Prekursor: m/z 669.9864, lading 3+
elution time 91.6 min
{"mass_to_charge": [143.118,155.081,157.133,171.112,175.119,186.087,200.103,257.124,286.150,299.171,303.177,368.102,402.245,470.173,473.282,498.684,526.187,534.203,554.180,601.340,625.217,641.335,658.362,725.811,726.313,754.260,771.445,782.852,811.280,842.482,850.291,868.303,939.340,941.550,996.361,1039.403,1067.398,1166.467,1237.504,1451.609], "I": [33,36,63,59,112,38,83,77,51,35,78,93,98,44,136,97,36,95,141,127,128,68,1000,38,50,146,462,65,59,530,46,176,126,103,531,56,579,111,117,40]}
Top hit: C(pyrocam)SHWAEGGAGAVALGQAVQR [moderate]
Identified fragments: y1 = 175.119; y2 = 303.177; y3 = 402.245; y4 = 473.282; y5 = 601.340; y6 = 658.362; y7 = 771.445; y8 = 842.482; y9 = 941.550; b3 = 368.102; b4 = 554.180; b5 = 625.217; b6 = 754.260; b7 = 811.280; b8 = 868.303; b9 = 939.340; b9++ = 470.173; b10 = 996.361; b10++ = 498.684; b11 = 1067.398; b11++ = 534.203; b12 = 1166.467; b13 = 1237.504; y2-NH3 = 286.150; y6-NH3 = 641.335; b8-H2O = 850.291; a4 = 526.187; a11 = 1039.403; AV-CO internal = 143.118; AV internal = 171.112; GQ internal = 186.087; QA internal = 200.103; GQA internal = 257.124; LGQ internal = 299.171

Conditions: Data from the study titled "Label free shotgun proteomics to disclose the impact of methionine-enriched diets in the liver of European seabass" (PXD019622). Sampled organism(s): Dicentrarchus labrax. European seabass juveniles were fed plant-based diets with four dietary methionine levels (0.77%, 1%, 1.36% and 1.66% w/w; 1% is the reference diet) for 85 days in triplicate tanks. Liver proteomes of three fish per tank (nine per diet) were compared by label-free shotgun proteomics to assess the hepatic response to methionine supplementation. Conditions of this sample: material: liver; time: 85 days of feeding. Cleavage enzyme: trypsin. Note that the instrument was Q Exactive.